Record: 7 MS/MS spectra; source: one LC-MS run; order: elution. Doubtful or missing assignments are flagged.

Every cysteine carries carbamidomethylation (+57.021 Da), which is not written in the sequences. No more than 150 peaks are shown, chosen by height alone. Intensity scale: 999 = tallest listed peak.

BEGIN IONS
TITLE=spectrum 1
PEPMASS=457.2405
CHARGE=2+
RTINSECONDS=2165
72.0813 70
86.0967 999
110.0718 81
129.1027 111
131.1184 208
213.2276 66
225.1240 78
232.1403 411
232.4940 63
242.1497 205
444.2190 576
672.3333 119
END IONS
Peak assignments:
232.14,y_2
444.22,y_4
672.33,y_6
242.15,b_2
225.12,b_2-17
86.10,imm L/I
Best match: IQIDPDGR (fairly confident, 90%)
Mods: none
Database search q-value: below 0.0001
Measured neutral mass: 912.466 Da
Stretches of unproven order: I1-Q2, I3-D4, P5-D6, G7-R8

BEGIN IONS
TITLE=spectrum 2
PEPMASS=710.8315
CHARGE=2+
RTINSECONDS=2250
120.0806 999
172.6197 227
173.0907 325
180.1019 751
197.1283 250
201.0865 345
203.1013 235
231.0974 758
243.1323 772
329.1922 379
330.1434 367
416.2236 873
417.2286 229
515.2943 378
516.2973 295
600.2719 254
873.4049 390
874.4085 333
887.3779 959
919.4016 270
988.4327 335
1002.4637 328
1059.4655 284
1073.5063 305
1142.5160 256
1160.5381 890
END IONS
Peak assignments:
600.27,b_5
887.38,b_8
988.43,b_9
1059.47,b_10
243.13,y_2-18
1142.52,b_11-18
Best match: NREAETADTATEL (fairly confident, 90%)
Mods: none
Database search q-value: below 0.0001
Measured neutral mass: 1419.648 Da
Stretches of unproven order: N1-E5, T6-D8, T11-L13
Probable second peptide in the scan: EAFAQDQDVSPGR, charge 2, m/z 710.33; its peaks: b_2 201.09, y_3 329.19, y_4 416.22, y_5 515.29, y_8 873.40

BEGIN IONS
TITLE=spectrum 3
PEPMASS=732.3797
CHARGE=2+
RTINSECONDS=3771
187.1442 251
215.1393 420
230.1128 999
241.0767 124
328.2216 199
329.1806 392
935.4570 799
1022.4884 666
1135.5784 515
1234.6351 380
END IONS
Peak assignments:
935.46,y_9
1022.49,y_10
1135.58,y_11
1234.64,y_12
230.11,b_2
329.18,b_3
Best match: TQVLSPASTADFAR (fairly confident, 90%)
Mods: none
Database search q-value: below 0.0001
Measured neutral mass: 1462.745 Da
Stretches of unproven order: T1-Q2, P6-R14

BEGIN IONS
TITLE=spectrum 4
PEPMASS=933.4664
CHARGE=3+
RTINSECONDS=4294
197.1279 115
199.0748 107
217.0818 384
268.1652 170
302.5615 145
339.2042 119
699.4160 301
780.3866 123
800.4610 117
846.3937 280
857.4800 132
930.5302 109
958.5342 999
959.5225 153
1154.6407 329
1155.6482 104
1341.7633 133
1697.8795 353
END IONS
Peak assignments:
846.39,y_9
699.42,b_7
800.46,b_8
857.48,b_9
958.53,b_10
1154.64,b_12
1697.88,b_17
217.08,y_2-18
930.53,a_10
197.13,int PV
268.17,int APV
339.20,int APVA
1155.65,b_12 isotope
Best match: RVSTAALTGTPVSVNNEPSAPVAAADSES (fairly confident, 90%)
Mods: none
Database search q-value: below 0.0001
Measured neutral mass: 2797.377 Da
Stretches of unproven order: R1-L7, P11-V12, S13-E17, P18-A20, P21-S29

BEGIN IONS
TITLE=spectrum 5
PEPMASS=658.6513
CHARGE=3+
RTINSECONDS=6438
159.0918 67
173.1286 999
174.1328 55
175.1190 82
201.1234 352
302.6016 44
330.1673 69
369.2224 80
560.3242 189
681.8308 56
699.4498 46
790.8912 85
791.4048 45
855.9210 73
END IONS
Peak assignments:
175.12,y_1
560.32,y_5
201.12,b_2
330.17,b_3
173.13,a_2
174.13,a_2 isotope
Best match: SLEAFAM(+15.99)FASDLDAASRR (tentative, 60%)
Measured neutral mass: 1972.932 Da

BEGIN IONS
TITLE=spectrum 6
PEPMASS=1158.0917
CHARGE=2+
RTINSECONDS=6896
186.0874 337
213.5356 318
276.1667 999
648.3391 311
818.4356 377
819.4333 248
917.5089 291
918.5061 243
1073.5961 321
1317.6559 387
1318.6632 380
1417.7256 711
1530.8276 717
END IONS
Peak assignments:
276.17,y_2
648.34,y_6
818.44,y_8
917.51,y_9
1073.60,y_11
1317.66,y_13
186.09,b_2
819.43,y_8 isotope
918.51,y_9 isotope
1318.66,y_13 isotope
Best match: ANASLDDVLVEDGVVGISGIDTR (fairly confident, 90%)
Mods: none
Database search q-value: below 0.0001
Protein: Carbamoyl phosphate synthase small chain (carA, A0A4Y4B5E5)
Measured neutral mass: 2314.169 Da
Stretches of unproven order: A1-N2, A3-V10, E11-D12, G13-V14, G16-I17, S18-D21, T22-R23

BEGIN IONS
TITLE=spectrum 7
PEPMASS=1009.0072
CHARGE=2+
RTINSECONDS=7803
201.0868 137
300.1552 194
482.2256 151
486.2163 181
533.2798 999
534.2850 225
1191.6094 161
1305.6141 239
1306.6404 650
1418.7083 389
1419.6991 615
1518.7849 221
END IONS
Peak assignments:
533.28,y_4
1305.61,y_11
1418.71,y_12
201.09,b_2
482.23,b_5-18
300.16,int AID
534.29,y_4 isotope
Best match: EAIDAVIDLENMGLPFNR (tentative, 60%)
Measured neutral mass: 2016.000 Da

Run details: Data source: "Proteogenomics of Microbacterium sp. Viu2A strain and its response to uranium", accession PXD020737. Species of origin: Microbacterium sp. Sample conditions: strain: Viu2A. The digestion used trypsin. The mass spectrometer was Q Exactive HF.